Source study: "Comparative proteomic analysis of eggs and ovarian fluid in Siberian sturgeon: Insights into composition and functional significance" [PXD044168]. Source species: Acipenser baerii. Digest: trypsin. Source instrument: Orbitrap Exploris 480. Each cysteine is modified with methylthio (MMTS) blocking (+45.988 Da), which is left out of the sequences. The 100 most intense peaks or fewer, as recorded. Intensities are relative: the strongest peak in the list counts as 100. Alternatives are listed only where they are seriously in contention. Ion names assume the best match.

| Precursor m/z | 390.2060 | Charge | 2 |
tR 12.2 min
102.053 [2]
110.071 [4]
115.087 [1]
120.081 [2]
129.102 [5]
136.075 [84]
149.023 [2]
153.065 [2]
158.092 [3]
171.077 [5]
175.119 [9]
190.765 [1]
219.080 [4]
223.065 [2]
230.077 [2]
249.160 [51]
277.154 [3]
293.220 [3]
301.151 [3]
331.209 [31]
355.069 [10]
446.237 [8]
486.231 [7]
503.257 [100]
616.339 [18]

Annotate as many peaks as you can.
175.119 (y1 +R); 331.209 (y3 +GV); 446.237 (y4 +N[Deamidated]); 503.257 (y5 +G); 616.339 (y6 +I); 277.154 (b2 +YI); 158.092 (y1-17); 486.231 (y5-17); 249.160 (a2); 230.077 (internal GN[Deamidated]G); 136.075 (Imm-Y)

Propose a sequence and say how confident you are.
  YIGN[Deamidated]GVR 0.99

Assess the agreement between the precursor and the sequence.
Theoretical m/z = 390.2060, thus error = +0.1 ppm.

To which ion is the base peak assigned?
For m/z 503.257, the assignment is y5: the last 5 residues (GNGVR), charge 1+.